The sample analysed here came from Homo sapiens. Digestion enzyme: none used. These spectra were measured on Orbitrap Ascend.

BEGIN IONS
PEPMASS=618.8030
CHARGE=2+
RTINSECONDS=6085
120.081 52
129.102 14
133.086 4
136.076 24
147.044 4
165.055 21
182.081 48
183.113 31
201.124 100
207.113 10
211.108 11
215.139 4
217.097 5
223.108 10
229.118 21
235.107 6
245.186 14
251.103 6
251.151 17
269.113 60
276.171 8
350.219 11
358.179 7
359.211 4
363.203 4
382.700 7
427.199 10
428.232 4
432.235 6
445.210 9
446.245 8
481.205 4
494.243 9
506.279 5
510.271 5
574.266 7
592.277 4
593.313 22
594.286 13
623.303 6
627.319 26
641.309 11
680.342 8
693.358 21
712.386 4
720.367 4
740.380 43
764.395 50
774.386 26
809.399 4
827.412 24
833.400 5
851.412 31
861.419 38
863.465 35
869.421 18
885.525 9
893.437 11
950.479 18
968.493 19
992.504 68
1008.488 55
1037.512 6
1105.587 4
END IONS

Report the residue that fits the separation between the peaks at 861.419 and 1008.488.
Gap 147.069: phenylalanine (F), residue mass 147.068.

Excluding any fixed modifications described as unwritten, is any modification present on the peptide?
No, none.

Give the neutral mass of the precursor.
1235.591 Da, from (m/z − 1.00728) × 2.

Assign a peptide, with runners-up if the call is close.
EVFSFKMVSY, 99%

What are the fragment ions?
120.081 immonium F | 136.076 immonium Y | 182.081 y1 | 201.124 a2 | 207.113 int(FS-CO) | 211.108 b2-H2O | 217.097 int(FS-H2O) | 229.118 b2 | 235.107 int(FS) | 251.103 y2-H2O | 269.113 y2 | 276.171 int(FK) | 358.179 b3-H2O | 359.211 int(KMV) | 363.203 int(SFK) | 445.210 b4-H2O | 446.245 int(KMVS) | 494.243 int(SFKM) | 506.279 int(FKMV) | 510.271 int(FSFK) | 592.277 b5-H2O | 627.319 y5 | 720.367 b6-H2O | 774.386 y6 | 851.412 b7-H2O | 861.419 y7 | 869.421 b7 | 950.479 b8-H2O | 968.493 b8 | 1008.488 y8 | 1037.512 b9-H2O
Likely interfering peptide: VHEDIVAVELL (2+, m/z 618.85): 245.186 y2 | 481.205 b4 | 594.286 b5 | 693.358 b6 | 764.395 b7 | 863.465 b8 | 992.504 b9 | 1105.587 b10